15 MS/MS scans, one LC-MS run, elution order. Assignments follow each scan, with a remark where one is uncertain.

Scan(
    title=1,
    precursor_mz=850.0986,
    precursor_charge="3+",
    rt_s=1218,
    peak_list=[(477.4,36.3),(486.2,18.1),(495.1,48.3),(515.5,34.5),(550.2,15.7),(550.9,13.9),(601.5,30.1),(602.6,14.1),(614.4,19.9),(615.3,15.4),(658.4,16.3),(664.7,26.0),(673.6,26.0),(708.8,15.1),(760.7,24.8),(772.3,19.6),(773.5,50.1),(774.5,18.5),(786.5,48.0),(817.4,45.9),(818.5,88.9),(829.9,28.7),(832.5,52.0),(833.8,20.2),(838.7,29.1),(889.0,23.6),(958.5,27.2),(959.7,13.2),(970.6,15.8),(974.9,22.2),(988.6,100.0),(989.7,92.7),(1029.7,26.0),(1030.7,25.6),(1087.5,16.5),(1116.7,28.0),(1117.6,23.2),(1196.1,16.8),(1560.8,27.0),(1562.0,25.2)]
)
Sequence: (tmt)-ANSVGN(deam)GQASQTSQPNYHTK(tmt)
Confidence in the match: low
Also possible: (tmt)-ANSVGNGQ(deam)ASQTSQPNYHTK(tmt) [very low]; (tmt)-ANSVGNGQASQTSQ(deam)PNYHTK(tmt) [very low]
Organism: Homo sapiens
Observed mass: 2547.274 Da
Fragment ions under the best match: 477.4 (y2); 614.4 (y3); 988.6 (y6); 495.1 (y6^2); 1116.7 (y7); 760.7 (y11^2); 974.9 (y16^2); 601.5 (b4); 658.4 (b5); 773.5 (b6); 958.5 (b8); 1029.7 (b9); 515.5 (b9^2); 673.6 (b12^2); 1560.8 (b14); 829.9 (b15^2); 970.6 (y6-H2O); 664.7 (b12-H2O^2); 772.3 (b14-H2O^2); 602.6 (b4 13C); 774.5 (b6 13C); 959.7 (b8 13C); 1117.6 (y7 13C); 1562.0 (b14 13C)

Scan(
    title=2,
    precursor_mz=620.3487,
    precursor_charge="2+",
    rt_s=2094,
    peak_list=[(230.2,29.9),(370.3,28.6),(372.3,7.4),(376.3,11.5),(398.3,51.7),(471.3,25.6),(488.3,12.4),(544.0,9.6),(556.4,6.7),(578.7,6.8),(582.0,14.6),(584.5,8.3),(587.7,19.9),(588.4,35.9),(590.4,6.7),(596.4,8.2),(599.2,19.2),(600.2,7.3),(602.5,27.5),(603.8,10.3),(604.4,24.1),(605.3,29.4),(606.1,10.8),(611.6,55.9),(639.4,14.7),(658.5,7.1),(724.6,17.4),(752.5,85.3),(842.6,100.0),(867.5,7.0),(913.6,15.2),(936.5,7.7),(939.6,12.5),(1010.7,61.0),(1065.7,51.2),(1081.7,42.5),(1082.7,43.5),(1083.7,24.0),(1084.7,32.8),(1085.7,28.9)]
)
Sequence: (tmt)-PAPSGLPSER
Confidence in the match: very high
Also possible: -
Theoretical neutral mass: 1238.6822 Da
Error: +0.5 ppm
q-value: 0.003
Organism: Homo sapiens
Observed mass: 1238.683 Da
Fragment ions: 488.3 (y4); 658.5 (y6); 842.6 (y8); 913.6 (y9); 398.3 (b2); 639.4 (b5); 752.5 (b6); 936.5 (b8); 1065.7 (b9); 471.3 (y4-NH3); 370.3 (a2); 724.6 (a6); 611.6 (prec-H2O^2)

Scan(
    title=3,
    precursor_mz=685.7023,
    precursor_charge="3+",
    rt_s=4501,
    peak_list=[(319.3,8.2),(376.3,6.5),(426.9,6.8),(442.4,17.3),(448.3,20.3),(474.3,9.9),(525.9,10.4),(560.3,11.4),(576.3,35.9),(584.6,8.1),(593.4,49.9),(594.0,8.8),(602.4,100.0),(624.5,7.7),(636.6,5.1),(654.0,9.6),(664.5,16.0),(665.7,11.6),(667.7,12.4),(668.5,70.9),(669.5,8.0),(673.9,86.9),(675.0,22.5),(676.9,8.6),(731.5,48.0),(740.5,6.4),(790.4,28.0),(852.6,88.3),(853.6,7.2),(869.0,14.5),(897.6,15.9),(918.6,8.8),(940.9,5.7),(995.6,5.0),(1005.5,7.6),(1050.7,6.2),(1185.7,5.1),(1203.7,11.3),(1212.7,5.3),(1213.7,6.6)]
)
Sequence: (tmt)-VIPEPSPTSQTIQEGSR
Confidence in the match: very high
Also possible: -
Theoretical neutral mass: 2054.0847 Da
Error: +0.2 ppm
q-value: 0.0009
Organism: Homo sapiens
Observed mass: 2054.085 Da
Fragment ions: 319.3 (y3); 448.3 (y4); 576.3 (y5); 790.4 (y7); 918.6 (y8); 1005.5 (y9); 1203.7 (y11); 602.4 (y11^2); 442.4 (b2); 668.5 (b4); 852.6 (b6); 426.9 (b6^2); 1050.7 (b8); 525.9 (b8^2); 740.5 (b12^2); 869.0 (b14^2); 897.6 (b15^2); 1185.7 (y11-H2O); 593.4 (y11-H2O^2); 560.3 (b9-H2O^2); 624.5 (b10-H2O^2); 731.5 (b12-H2O^2); 669.5 (b4 13C); 853.6 (b6 13C)

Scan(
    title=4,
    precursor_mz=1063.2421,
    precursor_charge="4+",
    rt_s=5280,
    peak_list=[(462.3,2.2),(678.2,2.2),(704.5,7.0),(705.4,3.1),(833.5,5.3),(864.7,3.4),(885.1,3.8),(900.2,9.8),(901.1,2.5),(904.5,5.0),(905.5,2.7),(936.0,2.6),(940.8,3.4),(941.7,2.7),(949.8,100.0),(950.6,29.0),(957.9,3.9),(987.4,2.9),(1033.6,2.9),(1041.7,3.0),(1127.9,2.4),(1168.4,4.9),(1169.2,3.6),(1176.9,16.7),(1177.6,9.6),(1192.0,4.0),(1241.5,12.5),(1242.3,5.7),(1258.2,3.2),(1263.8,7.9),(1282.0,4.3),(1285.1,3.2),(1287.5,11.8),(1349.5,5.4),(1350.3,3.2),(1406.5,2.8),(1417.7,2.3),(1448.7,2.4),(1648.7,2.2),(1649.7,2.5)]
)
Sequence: (tmt)-AK(tmt)QEPEVN(deam)GGSGDAVPSGNEVSENM(ox)EEEAENQAESR
Confidence in the match: low
Also possible: (tmt)-AK(tmt)QEPEVNGGSGDAVPSGN(deam)EVSENM(ox)EEEAENQAESR [very low]; (tmt)-AK(tmt)QEPEVNGGSGDAVPSGNEVSENM(ox)EEEAENQAESR as its M+1 isotope [very low]
Observed mass: 4248.939 Da
Fragment ions under the best match: 462.3 (y4); 704.5 (y6); 833.5 (y7); 904.5 (y8); 1033.6 (y9); 885.1 (y15^2); 1176.9 (y21^2); 949.8 (b15^2); 1241.5 (b21^2); 1285.1 (b22^2); 900.2 (b14^2 or b23^3); 705.4 (y6 13C); 905.5 (y8 13C)

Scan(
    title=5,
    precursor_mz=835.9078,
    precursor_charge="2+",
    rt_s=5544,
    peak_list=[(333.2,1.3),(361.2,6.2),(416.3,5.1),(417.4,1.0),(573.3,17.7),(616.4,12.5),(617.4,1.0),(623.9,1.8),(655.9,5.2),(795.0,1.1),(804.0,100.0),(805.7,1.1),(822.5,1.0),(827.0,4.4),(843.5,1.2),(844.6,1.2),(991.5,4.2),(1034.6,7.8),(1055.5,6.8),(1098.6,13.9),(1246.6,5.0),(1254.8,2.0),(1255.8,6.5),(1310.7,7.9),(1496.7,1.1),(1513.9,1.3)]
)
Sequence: (tmt)-MPN(deam)GM(ox)YDGSALIR
Confidence in the match: moderate
Also possible: -
Observed mass: 1669.801 Da
Fragment ions: 616.4 (y6); 1098.6 (y10); 1310.7 (y12); 655.9 (y12^2); 361.2 (b1); 573.3 (b3); 1055.5 (b7); 1496.7 (b12); 333.2 (a1); 827.0 (prec-H2O^2); 617.4 (y6 13C)

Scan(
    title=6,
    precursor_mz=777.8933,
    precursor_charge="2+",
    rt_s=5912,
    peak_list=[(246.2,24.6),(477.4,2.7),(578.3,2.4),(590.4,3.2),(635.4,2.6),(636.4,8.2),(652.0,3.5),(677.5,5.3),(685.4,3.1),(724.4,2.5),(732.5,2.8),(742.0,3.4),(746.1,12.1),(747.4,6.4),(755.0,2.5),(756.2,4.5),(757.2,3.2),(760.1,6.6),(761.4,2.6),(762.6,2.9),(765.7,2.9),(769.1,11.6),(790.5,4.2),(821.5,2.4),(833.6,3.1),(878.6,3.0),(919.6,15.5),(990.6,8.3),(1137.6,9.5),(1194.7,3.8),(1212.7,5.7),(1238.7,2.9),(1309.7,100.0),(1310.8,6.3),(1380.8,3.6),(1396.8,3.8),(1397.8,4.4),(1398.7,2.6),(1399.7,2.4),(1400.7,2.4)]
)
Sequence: (tmt)-STC(cam)VLEAFGN(deam)AR
Confidence in the match: very high
Also possible: -
Theoretical neutral mass: 1553.7711 Da
Error: +0.6 ppm
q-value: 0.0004
Organism: Homo sapiens
Observed mass: 1553.772 Da
Fragment ions: 246.2 (y2); 636.4 (y6); 878.6 (y8); 1238.7 (y11); 578.3 (b3); 677.5 (b4); 790.5 (b5); 919.6 (b6); 990.6 (b7); 1194.7 (b9); 1309.7 (b10); 1380.8 (b11); 747.4 (y7-H2O); 762.6 (a5); 1137.6 (y10 or b8); 769.1 (prec-H2O^2); 1310.8 (b10 13C)

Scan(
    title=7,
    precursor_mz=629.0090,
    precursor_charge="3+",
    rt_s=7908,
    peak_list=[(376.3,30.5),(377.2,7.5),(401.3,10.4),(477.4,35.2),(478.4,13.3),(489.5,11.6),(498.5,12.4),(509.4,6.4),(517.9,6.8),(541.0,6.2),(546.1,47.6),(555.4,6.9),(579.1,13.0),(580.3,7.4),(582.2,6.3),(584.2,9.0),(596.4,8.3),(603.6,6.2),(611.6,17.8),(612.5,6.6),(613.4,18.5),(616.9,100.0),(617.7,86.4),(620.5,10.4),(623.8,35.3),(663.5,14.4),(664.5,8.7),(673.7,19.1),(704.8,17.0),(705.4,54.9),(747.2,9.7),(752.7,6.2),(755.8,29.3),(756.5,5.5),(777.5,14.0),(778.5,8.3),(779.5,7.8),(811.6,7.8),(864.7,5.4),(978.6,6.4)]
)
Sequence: (tmt)-YTEGVQ(deam)SLNWTK(tmt)
Confidence in the match: moderate
Also possible: (tmt)-YTEGVQSLN(deam)WTK(tmt) [very low]
Organism: Homo sapiens
Observed mass: 1884.005 Da
Fragment ions under the best match: 376.3 (y1); 477.4 (y2); 663.5 (y3); 777.5 (y4); 603.6 (y8^2); 747.2 (y11^2); 779.5 (b5); 498.5 (b7^2); 704.8 (b10^2); 755.8 (b11^2); 978.6 (b7-NH3); 546.1 (b8-H2O^2); 489.5 (y6^2 or b7-H2O^2); 377.2 (y1 13C); 478.4 (y2 13C); 778.5 (y4 13C)

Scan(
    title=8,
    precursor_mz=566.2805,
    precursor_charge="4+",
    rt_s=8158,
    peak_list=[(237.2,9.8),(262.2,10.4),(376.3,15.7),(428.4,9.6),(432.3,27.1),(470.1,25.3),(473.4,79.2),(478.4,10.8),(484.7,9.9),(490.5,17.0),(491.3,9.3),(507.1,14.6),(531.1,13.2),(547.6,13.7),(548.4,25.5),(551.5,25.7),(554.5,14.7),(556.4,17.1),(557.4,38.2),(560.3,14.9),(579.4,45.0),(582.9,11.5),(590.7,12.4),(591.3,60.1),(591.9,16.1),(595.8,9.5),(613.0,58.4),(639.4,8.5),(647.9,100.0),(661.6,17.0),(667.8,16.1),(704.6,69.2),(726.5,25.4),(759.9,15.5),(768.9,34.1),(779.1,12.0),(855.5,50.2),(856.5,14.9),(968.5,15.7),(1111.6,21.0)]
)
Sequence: (tmt)-SDFFELLSN(deam)HHLDSQSR
Confidence in the match: moderate
Also possible: (tmt)-SDFFELLSNHHLDSQ(deam)SR [very low]
Organism: Homo sapiens
Observed mass: 2261.093 Da
Fragment ions under the best match: 262.2 (y2); 490.5 (y8^2); 547.6 (y9^2); 591.3 (y10^2); 647.9 (y11^2); 704.6 (y12^2); 470.1 (y12^3); 768.9 (y13^2); 432.3 (b2); 579.4 (b3); 726.5 (b4); 855.5 (b5); 968.5 (b6); 667.8 (b15^3); 551.5 (a3); 856.5 (b5 13C)

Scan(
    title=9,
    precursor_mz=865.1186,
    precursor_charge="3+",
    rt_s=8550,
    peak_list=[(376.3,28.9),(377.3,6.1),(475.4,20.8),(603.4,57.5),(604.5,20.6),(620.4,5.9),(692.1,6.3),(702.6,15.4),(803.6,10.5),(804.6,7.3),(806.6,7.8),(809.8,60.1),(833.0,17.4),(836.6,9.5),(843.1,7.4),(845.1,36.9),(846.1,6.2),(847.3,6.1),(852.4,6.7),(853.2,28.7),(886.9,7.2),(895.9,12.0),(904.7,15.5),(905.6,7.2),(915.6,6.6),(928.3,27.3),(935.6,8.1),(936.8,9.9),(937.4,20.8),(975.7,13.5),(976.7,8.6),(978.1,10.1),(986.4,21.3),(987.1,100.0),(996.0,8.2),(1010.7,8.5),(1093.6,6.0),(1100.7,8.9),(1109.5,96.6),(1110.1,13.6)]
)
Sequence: (tmt)-GFSVSVESAC(cam)SNYATTVQVK(tmt) as its M+1 isotope
Confidence in the match: high
Also possible: (tmt)-GFSVSVESAC(cam)SN(deam)YATTVQVK(tmt) [very low]
Theoretical neutral mass: 2591.3307 Da
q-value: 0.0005
Organism: Homo sapiens
Observed mass: 2592.334 Da (M+1 peak)
Fragment ions under the best match: 376.3 (y1); 475.4 (y2); 603.4 (y3); 702.6 (y4); 803.6 (y5); 904.7 (y6); 975.7 (y7); 987.1 (y16^2); 620.4 (b4); 806.6 (b6); 935.6 (b7); 1093.6 (b9); 809.8 (b13^2); 845.1 (b14^2); 1109.5 (b19^2); 978.1 (y16-H2O^2); 377.3 (y1 13C); 604.5 (y3 13C); 905.6 (y6 13C); 976.7 (y7 13C)

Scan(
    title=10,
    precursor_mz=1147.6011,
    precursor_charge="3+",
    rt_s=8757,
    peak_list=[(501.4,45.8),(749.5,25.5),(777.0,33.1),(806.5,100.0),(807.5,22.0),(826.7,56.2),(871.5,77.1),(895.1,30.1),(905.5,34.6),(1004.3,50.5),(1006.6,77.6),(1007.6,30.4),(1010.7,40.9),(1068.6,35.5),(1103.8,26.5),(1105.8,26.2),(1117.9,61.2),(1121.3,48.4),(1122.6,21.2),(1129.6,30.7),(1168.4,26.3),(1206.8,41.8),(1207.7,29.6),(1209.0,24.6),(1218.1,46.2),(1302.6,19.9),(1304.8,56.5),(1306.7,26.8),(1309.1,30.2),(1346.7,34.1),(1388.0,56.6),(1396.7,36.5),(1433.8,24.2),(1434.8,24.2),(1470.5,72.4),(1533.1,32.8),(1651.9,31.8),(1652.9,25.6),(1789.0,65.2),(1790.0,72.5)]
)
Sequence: (tmt)-RN(deam)GVVDAWAGPAQVPEEGAVTVTVGGSGGDK(tmt) as its M+1 isotope
Confidence in the match: high
Also possible: -
Theoretical neutral mass: 3438.7785 Da
Organism: Homo sapiens
Observed mass: 3439.781 Da (M+1 peak)
Fragment ions: 749.5 (y6); 806.5 (y7); 905.5 (y8); 1006.6 (y9); 1105.8 (y10); 1206.8 (y11); 1433.8 (y14); 1789.0 (y17); 895.1 (y17^2); 1121.3 (y22^2); 1470.5 (y29^2); 501.4 (b2); 871.5 (b6); 777.0 (b13^2); 1651.9 (b14); 826.7 (b14^2); 1004.3 (b17^2); 1117.9 (b20^2); 1168.4 (b21^2); 1218.1 (b22^2); 1346.7 (b25^2); 1533.1 (b30^2); 1209.0 (b22-H2O^2 or b22-NH3^2); 807.5 (y7 13C); 1007.6 (y9 13C); 1207.7 (y11 13C); 1434.8 (y14 13C); 1652.9 (b14 13C); 1790.0 (y17 13C)

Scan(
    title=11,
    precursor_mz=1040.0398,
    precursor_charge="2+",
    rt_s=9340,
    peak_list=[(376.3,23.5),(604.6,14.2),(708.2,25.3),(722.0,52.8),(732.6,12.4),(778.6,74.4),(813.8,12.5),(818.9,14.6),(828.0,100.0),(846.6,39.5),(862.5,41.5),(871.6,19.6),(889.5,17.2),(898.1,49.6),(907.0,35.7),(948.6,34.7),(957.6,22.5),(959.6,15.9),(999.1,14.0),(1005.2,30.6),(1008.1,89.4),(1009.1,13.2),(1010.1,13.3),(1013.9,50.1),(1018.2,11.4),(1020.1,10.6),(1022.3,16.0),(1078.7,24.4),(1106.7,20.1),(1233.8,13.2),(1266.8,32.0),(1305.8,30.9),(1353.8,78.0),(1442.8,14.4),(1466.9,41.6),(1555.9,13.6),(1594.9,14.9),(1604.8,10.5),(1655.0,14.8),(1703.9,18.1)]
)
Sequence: ENQLQLSC(cam)FINQEVK(tmt)
Confidence in the match: very high
Also possible: -
Theoretical neutral mass: 2078.0669 Da
Error: -0.9 ppm
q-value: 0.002
Organism: Homo sapiens
Observed mass: 2078.065 Da
Fragment ions: 376.3 (y1); 604.6 (y3); 732.6 (y4); 846.6 (y5); 959.6 (y6); 1106.7 (y7); 1266.8 (y8); 1353.8 (y9); 1466.9 (y10); 1594.9 (y11); 1233.8 (b10); 1604.8 (b13); 1703.9 (b14)

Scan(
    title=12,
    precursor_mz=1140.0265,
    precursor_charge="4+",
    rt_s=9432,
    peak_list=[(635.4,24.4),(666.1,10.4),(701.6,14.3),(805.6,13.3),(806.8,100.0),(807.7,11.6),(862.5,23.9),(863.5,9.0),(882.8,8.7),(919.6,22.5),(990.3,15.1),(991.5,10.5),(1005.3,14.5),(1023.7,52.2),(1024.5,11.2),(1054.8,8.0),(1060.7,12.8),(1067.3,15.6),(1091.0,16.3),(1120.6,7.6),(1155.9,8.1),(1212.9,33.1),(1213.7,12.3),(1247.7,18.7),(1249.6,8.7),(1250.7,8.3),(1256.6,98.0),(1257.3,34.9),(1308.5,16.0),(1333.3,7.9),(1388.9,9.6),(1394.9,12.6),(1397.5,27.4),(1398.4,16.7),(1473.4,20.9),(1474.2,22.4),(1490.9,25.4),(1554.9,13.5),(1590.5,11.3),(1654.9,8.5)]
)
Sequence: (tmt)-TLFC(cam)TEVLHAPLPQGDGNEDSPGQGEQAEEEEGGIQMNSR as its M+1 isotope
Confidence in the match: moderate
Also possible: (tmt)-TLFC(cam)TEVLHAPLPQGDGN(deam)EDSPGQGEQAEEEEGGIQMNSR [very low]; (tmt)-TLFC(cam)TEVLHAPLPQ(deam)GDGNEDSPGQGEQAEEEEGGIQMNSR [very low]
Organism: Homo sapiens
Observed mass: 4556.077 Da (M+1 peak)
Fragment ions under the best match: 635.4 (y5); 805.6 (y7); 862.5 (y8); 991.5 (y9); 1120.6 (y10); 1249.6 (y11); 1023.7 (y19^2); 1067.3 (y20^2); 1473.4 (y28^2); 666.1 (b9^2); 701.6 (b10^2); 806.8 (b12^2); 1005.3 (b16^2); 1091.0 (b18^2); 1212.9 (b20^2); 1256.6 (b21^2); 1333.3 (b23^2); 1397.5 (b24^2); 863.5 (y8 13C); 1250.7 (y11 13C)

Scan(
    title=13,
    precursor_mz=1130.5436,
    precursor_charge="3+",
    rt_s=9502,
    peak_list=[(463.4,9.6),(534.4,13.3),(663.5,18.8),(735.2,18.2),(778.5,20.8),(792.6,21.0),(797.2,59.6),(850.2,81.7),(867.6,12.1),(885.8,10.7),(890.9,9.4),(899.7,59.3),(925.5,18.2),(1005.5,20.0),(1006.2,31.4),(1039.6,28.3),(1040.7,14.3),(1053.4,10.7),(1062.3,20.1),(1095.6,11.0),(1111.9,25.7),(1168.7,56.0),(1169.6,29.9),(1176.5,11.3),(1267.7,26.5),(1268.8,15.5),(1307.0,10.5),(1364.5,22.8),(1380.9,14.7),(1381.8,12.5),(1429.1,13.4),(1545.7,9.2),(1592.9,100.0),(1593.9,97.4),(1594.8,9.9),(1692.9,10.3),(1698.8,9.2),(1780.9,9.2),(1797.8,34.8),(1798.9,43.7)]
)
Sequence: APK(tmt)PEDIDEEDDDVPDLVENFDEASK(tmt)
Confidence in the match: very high
Also possible: -
Theoretical neutral mass: 3388.6088 Da
Error: +0.1 ppm
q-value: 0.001
Organism: Homo sapiens
Observed mass: 3388.609 Da
Fragment ions: 463.4 (y2); 534.4 (y3); 663.5 (y4); 778.5 (y5); 925.5 (y6); 1039.6 (y7); 1168.7 (y8); 1267.7 (y9); 1380.9 (y10); 1592.9 (y12); 797.2 (y12^2); 867.6 (b6); 1095.6 (b8); 735.2 (b11^2); 792.6 (b12^2); 1698.8 (b13); 850.2 (b13^2); 1797.8 (b14); 899.7 (b14^2); 1005.5 (b16^2); 1062.3 (b17^2); 1111.9 (b18^2); 1176.5 (b19^2); 1307.0 (b21^2); 1364.5 (b22^2); 1429.1 (b23^2); 1780.9 (b14-NH3); 1040.7 (y7 13C); 1169.6 (y8 13C); 1268.8 (y9 13C); 1381.8 (y10 13C); 1593.9 (y12 13C); 1798.9 (b14 13C)

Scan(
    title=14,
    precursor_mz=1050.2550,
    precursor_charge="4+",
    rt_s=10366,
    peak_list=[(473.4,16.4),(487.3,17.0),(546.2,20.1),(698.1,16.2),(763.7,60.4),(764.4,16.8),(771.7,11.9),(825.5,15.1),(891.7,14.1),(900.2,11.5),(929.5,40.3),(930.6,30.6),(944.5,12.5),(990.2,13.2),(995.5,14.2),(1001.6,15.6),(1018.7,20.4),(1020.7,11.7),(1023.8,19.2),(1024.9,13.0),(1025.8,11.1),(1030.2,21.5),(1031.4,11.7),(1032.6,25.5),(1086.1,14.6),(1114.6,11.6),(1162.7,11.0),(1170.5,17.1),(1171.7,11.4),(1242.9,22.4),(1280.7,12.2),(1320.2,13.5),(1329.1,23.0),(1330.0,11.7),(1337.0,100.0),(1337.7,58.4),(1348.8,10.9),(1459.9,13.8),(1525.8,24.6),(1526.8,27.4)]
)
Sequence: (tmt)-VSAPPGTNAQQNMPPQMM(ox)GGPIQASAEVAQQGTMWQGR as its M+1 isotope
Confidence in the match: very low
Also possible: (tmt)-VSAPPGTNAQQNMPPQM(ox)MGGPIQASAEVAQQGTMWQGR as its M+1 isotope [very low]; (tmt)-VSAPPGTNAQQNMPPQMMGGPIQASAEVAQQGTM(ox)WQGR as its M+1 isotope [very low]
Observed mass: 4196.991 Da (M+1 peak)
Fragment ions under the best match: 546.2 (y4); 1162.7 (y10); 1337.0 (y25^2); 487.3 (b3); 1280.7 (b11); 698.1 (b12^2); 1525.8 (b13); 763.7 (b13^2); 990.2 (b17^2); 1526.8 (b13 13C)

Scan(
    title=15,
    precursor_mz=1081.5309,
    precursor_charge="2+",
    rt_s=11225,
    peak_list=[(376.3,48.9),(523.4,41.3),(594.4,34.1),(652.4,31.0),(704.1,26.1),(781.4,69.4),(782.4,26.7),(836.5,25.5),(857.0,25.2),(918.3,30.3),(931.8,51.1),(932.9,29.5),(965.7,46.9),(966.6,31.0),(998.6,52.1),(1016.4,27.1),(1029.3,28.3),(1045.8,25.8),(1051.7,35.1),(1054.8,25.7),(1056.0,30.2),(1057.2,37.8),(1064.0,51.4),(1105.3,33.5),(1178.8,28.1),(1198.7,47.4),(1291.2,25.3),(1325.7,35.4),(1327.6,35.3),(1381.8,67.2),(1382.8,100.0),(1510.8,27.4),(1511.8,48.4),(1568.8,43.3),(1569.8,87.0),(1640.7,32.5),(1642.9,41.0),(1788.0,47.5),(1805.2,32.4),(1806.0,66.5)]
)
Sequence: (tmt)-QYMEGFN(-nh3)DELEAFK(tmt)
Confidence in the match: moderate
Also possible: -
Observed mass: 2161.047 Da
Fragment ions: 376.3 (y1); 523.4 (y2); 594.4 (y3); 836.5 (y5); 965.7 (y6); 1381.8 (y10); 1510.8 (y11); 1805.2 (y13); 652.4 (b3); 781.4 (b4); 1568.8 (b11); 782.4 (b4 13C); 966.6 (y6 13C)

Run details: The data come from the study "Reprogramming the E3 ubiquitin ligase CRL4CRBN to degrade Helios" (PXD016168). Sample: Homo sapiens. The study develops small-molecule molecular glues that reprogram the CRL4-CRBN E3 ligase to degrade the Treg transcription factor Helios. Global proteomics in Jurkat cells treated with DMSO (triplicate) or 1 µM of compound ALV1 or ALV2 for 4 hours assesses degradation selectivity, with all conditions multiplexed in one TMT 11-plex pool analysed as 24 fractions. Digest: trypsin. Fragmentation by CID; spectra measured on Orbitrap Fusion Lumos. Fragment tolerance: 0.5 m/z.